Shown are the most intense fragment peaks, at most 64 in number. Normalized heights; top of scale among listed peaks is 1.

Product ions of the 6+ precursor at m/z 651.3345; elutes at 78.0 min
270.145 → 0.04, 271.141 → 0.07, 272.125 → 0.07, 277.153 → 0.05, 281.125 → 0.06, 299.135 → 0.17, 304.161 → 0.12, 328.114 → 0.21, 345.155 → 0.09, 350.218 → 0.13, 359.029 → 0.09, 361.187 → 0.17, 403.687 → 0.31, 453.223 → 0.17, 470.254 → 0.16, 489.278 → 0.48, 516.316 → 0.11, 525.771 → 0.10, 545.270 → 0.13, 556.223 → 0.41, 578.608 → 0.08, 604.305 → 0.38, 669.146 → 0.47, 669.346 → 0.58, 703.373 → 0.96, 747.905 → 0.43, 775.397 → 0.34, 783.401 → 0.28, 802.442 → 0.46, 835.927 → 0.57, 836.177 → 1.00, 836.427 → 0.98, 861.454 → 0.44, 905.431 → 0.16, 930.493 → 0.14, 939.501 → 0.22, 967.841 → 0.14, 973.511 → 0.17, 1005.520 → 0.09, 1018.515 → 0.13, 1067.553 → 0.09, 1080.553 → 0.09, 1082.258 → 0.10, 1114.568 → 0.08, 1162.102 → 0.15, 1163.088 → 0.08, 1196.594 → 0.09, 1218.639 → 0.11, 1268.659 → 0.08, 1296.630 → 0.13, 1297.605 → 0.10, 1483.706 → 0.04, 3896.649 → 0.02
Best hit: VFNTTPDDLDLHVIYDVSHNIAKVEQHVVDGKER (90%)
Elemental formula: C172H268N48O56 | Precursor mass error: +0.9 ppm | Bonds covered: 14 of 33 | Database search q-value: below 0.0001 | Precursor neutral mass: 3901.963 Da
Fragment ions: 304.161: y2 | 489.278: y4 | 604.305: y5 | 703.373: y6 | 802.442: y7 | 939.501: y8 | 470.254: y8++ | 1067.553: y9 | 1196.594: y10 | 747.905: y13++ | 973.511: y17++ | 1080.553: y19++ | 1162.102: y20++ | 1218.639: y21++ | 361.187: b3 | 525.771: y9-NH3++ | 545.270: b5-H2O | 272.125: VDG internal | 328.114: PDD internal | 350.218: LHV internal | 556.223: PDDLD internal

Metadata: Source organism: Mus musculus. Recorded for this sample: material: nuclear extract; extract: GFP-trap immunoprecipitate. Cleaved with trypsin. Precursors were fragmented using HCD; instrument: Q Exactive HF-X.